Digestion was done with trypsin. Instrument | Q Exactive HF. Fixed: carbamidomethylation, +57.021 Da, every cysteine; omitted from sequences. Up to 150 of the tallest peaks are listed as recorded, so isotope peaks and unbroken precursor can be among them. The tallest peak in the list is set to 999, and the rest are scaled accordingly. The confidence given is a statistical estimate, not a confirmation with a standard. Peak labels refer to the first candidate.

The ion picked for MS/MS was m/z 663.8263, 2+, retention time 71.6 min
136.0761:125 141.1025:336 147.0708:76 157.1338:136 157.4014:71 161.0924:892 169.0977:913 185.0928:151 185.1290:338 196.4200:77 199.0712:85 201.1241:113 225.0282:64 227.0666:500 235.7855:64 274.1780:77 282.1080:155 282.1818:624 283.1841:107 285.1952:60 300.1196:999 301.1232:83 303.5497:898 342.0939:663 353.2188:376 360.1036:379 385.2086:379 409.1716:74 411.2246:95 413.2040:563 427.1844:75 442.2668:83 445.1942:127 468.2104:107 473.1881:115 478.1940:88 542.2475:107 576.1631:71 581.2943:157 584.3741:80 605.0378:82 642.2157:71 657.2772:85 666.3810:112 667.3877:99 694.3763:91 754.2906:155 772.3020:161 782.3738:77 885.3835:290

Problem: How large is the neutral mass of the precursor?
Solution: Taking the proton mass 1.00728 off the m/z and then multiplying by 2 gives 1325.638 Da.

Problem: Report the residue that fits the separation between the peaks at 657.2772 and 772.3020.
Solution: Gap: 115.0248 | Match: aspartate (D) | Residue mass: 115.0269

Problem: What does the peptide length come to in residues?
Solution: The peptide is 13 residues long.

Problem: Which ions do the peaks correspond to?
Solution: y2 +AA at 161.09 | y3 +L at 274.18 | y5 +PA at 442.27 | b3 +EDD at 360.10 | b4 +L at 473.19 | b6 +PS at 657.28 | b7 +D at 772.30 | b8 +L at 885.38 | b2-H2O at 227.07 | b3-H2O at 342.09 | b7-H2O at 754.29 | a4 at 445.19 | int(PSD-H2O) at 282.11 | int(LPA) at 282.18 | int(PSD) at 300.12 | int(PALA) at 353.22 | int(DLPS) at 413.20 | int(PSDLPA) at 581.29 | int(LPA) iso1 at 283.18 | int(PSD) iso1 at 301.12

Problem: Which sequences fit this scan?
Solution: EDDLPSDLPALAA (0.99)

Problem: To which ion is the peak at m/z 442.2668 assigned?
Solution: At m/z 442.2668 the ion is y5, which denotes the last 5 residues (PALAA), charge 1+.